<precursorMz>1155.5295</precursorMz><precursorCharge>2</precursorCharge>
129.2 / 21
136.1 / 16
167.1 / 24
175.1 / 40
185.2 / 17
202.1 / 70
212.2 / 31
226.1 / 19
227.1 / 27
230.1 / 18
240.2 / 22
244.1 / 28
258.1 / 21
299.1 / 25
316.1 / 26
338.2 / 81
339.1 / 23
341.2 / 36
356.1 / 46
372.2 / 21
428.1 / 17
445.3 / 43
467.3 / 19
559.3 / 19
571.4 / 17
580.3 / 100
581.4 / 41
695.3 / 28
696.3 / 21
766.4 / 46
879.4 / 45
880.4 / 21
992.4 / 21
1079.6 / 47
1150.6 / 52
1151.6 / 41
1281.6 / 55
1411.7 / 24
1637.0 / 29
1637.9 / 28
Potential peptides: {"NSNEQTPEEMASLIADLEYR": "99%"}
PTMs: none; Molecular formula: C96H152N26O38S; Cleavages seen: 15 of 19; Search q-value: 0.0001; Protein's organism: Homo sapiens; Observed mass: 2309.044 Da
Peak labels: 136.1 = Imm-Y, 175.1 = y1, 185.2 = b2-NH3, 202.1 = b2, 299.1 = b3-NH3, 316.1 = b3, 338.2 = y2, 428.1 = b4-NH3, 445.3 = b4, 467.3 = y3, 580.3 = y4, 581.4 = y4 M+1, 695.3 = y5, 766.4 = y6, 879.4 = y7, 880.4 = y7 M+1, 992.4 = y8, 1079.6 = y9, 1150.6 = y10, 1151.6 = y10 M+1, 1281.6 = y11, 1637.0 = y14, 1637.9 = y14 M+1

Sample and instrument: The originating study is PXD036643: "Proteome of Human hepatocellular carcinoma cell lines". In terms of species, the sample is from Homo sapiens. Conditions of this sample: run type: fraction series; strain: HCCLM3; material: cultured cells; health: hepatocellular carcinoma; medium: DMEM with 10% fetal bovine serum; extract: whole-cell lysate tryptic peptides, high-pH reversed-phase fractionated; fraction: 3. Digested with trypsin. The spectra come from Q Exactive HF, and fragmentation was by HCD. The fragment scans are low resolution (about ±0.5 m/z).